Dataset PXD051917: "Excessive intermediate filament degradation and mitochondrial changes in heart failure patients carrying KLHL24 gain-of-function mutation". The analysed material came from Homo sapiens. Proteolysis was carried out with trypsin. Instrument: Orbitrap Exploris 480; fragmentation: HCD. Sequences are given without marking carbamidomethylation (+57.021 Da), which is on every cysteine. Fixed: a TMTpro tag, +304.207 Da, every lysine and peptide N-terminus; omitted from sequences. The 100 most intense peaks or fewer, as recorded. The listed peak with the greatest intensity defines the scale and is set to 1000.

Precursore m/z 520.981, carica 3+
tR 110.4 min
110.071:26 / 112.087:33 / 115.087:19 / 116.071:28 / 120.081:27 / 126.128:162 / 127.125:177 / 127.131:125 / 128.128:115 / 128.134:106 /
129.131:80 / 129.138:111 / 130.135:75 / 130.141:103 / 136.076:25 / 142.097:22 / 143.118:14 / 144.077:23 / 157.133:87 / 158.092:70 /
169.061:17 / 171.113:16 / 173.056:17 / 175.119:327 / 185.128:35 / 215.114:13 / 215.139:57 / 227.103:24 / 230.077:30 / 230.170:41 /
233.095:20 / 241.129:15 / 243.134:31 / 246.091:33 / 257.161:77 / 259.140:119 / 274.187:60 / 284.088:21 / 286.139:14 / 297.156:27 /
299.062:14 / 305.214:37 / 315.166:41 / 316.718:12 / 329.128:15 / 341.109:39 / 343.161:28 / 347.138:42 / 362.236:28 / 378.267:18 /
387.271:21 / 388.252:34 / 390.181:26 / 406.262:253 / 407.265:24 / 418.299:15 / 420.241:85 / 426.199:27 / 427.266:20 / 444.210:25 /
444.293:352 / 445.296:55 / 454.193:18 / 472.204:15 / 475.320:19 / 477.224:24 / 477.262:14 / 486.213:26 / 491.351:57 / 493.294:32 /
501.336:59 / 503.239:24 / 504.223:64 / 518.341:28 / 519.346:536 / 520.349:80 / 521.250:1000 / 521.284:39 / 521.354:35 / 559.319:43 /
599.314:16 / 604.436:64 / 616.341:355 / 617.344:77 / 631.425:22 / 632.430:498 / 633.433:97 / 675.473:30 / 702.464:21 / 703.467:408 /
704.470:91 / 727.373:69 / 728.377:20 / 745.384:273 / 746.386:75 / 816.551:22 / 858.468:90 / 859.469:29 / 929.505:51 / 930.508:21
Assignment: TLLALEGDGLVR [confident, 99%]
Theoretical neutral mass: 1559.9207 Da
Bond coverage: 11 of 11
From protein: Supervillin (SVIL, O95425)
Species: Homo sapiens
Precursor neutral mass: 1559.921 Da
Fragment ions: 175.119 y1, 274.187 y2, 387.271 y3, 444.293 y4, 559.319 y5, 616.341 y6, 745.384 y7, 858.468 y8, 929.505 y9, 406.262 b1, 519.346 b2, 632.430 b3, 703.467 b4, 816.551 b5, 158.092 y1-NH3, 257.161 y2-NH3, 427.266 y4-NH3, 599.314 y6-NH3, 727.373 y7-H2O, 501.336 b2-H2O, 378.267 a1, 491.351 a2, 604.436 a3, 675.473 a4, 143.118 internal-GL-CO, 157.133 internal-LA-CO, 171.113 internal-GL, 173.056 internal-GD, 185.128 internal-LA, 215.139 internal-LE-CO, 230.077 internal-GDG, 243.134 internal-LE, 286.139 internal-DGL, 343.161 internal-GDGL, 112.087 immonium R-NH3, 305.214 tag ion, 126.128 reporter ion, 127.125 reporter ion, 127.131 reporter ion, 128.128 reporter ion, 128.134 reporter ion, 129.131 reporter ion, 129.138 reporter ion, 130.135 reporter ion, 130.141 reporter ion, 407.265 b1 iso1, 445.296 y4 iso1, 520.349 b2 iso1, 521.354 b2 iso2, 617.344 y6 iso1, 633.433 b3 iso1, 704.470 b4 iso1, 728.377 y7-H2O iso1, 746.386 y7 iso1, 859.469 y8 iso1, 930.508 y9 iso1